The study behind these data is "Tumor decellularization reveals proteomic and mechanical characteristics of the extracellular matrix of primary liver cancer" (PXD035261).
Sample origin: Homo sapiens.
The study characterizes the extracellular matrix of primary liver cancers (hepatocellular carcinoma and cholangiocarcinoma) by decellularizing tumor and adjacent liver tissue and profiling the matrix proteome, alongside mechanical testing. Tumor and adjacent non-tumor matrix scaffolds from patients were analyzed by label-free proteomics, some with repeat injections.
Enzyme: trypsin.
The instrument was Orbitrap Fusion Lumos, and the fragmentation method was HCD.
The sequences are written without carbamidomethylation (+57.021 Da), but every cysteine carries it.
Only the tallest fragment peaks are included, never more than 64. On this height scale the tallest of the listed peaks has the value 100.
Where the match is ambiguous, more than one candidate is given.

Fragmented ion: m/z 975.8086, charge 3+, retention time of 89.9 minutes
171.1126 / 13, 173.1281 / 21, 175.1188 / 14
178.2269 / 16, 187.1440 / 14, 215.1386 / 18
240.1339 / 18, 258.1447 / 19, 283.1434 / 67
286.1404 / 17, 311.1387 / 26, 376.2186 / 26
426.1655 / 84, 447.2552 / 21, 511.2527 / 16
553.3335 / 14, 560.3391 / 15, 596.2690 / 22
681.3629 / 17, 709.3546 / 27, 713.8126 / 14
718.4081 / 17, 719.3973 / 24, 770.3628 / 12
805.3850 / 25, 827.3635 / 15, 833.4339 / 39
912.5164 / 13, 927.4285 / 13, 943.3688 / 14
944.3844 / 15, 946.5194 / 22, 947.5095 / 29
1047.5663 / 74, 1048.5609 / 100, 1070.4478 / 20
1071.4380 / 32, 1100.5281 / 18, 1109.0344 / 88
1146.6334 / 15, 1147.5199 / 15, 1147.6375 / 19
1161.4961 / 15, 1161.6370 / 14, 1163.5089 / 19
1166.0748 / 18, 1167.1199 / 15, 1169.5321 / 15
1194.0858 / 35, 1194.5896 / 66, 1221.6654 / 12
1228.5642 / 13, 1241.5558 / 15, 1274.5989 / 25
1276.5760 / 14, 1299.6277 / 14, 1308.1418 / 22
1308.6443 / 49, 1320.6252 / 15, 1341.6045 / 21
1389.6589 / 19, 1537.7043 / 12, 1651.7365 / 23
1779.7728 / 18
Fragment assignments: 171.11 int(LG); 187.14 int(TI-CO); 215.14 int(TI); 258.14 y2-NH3; 283.14 a2; 286.14 int(DLG); 311.14 b2; 376.22 y3; 426.17 b3; 447.26 y4; 560.34 y5; 596.27 b5; 681.36 a6; 709.35 b6; 718.41 y7; 833.43 y8; 946.52 y9; 1047.57 y10; 1100.53 y20-NH3++; 1109.03 y20++; 1146.63 y11; 1147.64 y11 13C; 1194.09 y22++; 1194.59 y22++ 13C; 1299.63 y24-NH3++; 1308.14 y24++; 1308.64 y24++ 13C; 1320.63 b11; 1779.77 b15
Peptide call: YFDLGLPN(+0.98)RDQTDDQVTIDSALATQK
Est. probability: 50%
Alternative assignments: YFDLGLPNRDQ(+0.98)TDDQVTIDSALATQK (confidence 45%)
Positional isomers that this scan does not fully resolve.
Protein: Isocitrate dehydrogenase [NADP], mitochondrial (IDH2, P48735) | Organism: Homo sapiens